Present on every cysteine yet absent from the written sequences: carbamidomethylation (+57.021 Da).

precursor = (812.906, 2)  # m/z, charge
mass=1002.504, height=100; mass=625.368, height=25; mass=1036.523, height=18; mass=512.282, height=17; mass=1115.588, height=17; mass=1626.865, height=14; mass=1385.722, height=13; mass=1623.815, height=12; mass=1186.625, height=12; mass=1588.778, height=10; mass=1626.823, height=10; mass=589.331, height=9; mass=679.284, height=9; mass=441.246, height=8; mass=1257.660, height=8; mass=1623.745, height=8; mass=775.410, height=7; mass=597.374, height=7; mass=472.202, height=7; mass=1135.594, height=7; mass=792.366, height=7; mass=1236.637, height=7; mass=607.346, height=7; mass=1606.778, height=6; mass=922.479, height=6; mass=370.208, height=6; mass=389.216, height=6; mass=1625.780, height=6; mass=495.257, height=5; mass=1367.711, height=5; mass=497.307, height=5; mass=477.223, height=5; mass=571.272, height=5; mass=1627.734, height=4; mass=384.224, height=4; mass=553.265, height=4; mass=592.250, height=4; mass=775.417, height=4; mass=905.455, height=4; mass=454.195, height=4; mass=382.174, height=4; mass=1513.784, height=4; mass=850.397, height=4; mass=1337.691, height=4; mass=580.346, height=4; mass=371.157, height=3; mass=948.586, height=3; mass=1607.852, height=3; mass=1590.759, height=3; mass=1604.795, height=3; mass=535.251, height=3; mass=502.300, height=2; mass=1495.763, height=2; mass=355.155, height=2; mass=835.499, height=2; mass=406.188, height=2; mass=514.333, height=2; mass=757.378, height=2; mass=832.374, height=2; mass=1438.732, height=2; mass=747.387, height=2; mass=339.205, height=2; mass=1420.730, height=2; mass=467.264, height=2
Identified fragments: b(4)-H2O 371.16 | y(3) 389.22 | b(5)-H2O 472.20 | y(4) 502.30 | b(6)-H2O 571.27 | y(5) 589.33 | y(6) 775.41 | b(8) 850.40 | y(7)-NH3 905.46 | y(7) 922.48 | y(8) 1036.52 | y(9) 1135.59 | y(10) 1236.64 | y(11) 1337.69 | y(12)-H2O 1420.73 | y(12) 1438.73
Best hit: DATTTVNFWSINQK, almost certain, 99%
Mods: none
Monoisotopic mass: 1623.7893 Da
Backbone bonds with an ion: 10 of 13
From protein: PorV/PorQ family protein (D1631_04900, A0A3M7LFF3)
Stretches of unproven order: D1-A2, N12-K14

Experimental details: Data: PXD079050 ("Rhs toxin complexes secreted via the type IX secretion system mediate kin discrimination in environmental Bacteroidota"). organism=Chryseobacterium nematophagum. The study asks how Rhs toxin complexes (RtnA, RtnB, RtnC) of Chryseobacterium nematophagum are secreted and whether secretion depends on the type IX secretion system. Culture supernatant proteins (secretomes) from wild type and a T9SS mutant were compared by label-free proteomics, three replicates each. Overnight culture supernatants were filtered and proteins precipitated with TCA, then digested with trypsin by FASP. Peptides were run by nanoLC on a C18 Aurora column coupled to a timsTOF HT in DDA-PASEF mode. The sample: material: culture supernatant (secreted proteins); time: overnight culture; extract: TCA precipitation. Digestion of the proteins employed trypsin. Data were collected on timsTOF HT.